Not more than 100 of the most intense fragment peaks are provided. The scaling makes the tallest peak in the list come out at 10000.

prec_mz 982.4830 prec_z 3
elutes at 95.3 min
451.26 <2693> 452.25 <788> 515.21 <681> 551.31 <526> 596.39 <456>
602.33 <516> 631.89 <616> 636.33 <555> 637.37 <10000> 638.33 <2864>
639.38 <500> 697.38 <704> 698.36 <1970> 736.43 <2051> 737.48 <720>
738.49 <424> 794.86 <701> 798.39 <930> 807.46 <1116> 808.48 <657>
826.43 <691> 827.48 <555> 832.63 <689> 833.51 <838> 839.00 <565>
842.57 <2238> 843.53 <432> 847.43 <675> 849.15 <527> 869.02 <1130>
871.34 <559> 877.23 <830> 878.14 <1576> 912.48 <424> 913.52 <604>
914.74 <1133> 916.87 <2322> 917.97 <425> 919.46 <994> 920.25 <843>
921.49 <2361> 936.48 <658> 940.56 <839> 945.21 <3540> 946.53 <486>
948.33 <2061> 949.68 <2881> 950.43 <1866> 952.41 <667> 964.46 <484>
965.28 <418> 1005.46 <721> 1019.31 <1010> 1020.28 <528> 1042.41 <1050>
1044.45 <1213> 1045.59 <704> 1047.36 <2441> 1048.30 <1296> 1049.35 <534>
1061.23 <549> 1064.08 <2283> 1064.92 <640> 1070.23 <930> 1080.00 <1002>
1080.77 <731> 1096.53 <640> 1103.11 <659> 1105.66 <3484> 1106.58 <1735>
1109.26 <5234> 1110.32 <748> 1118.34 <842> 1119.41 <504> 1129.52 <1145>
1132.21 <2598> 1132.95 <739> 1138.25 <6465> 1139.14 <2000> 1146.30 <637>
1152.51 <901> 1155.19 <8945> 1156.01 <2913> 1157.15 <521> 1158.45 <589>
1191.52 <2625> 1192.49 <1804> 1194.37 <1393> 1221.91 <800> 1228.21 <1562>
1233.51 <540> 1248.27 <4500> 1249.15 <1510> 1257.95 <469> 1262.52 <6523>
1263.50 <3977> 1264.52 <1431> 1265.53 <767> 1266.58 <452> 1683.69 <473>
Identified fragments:
- y1, 451.26
- y2, 637.37
- y2 isotope, 638.33
- b3, 698.36
- y3, 736.43
- y3 isotope, 737.48
- a4, 798.39
- y4, 807.46
- b4, 826.43
- y12-H2O++, 833.51
- b12++, 839.00
- y12++, 842.57
- y13-H2O++, 869.02
- y13++, 878.14
- b5, 913.52
- y5-NH3, 919.46
- y5, 936.48
- b15++, 1005.46
- b6, 1044.45
- b6 isotope, 1045.59
- b16++, 1070.23
- b17-H2O++, 1096.53
- b17++, 1105.66
- b18++, 1155.19
- b7, 1191.52
- b7 isotope, 1192.49
- b19++, 1248.27
- b8, 1262.52
- b8 isotope, 1263.50
- y12, 1683.69
Suggested sequence: [+304.2071]-FM[+15.9949]VQSMFAPTDTSDMEAVWK[+304.2071], almost certain, 98%
Modified residues: a TMTpro tag on the N-terminus, oxidation on M2 and a TMTpro tag on K20; Calculated monoisotopic mass: 2944.4306 Da; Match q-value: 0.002; Residues the ladder does not order: F1-V3, P9-T12, S13-M15

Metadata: Species of origin: Homo sapiens. Proteolytic enzyme: trypsin. Run on Orbitrap Eclipse, fragmented with CID. Fragment tolerance: 0.5 m/z.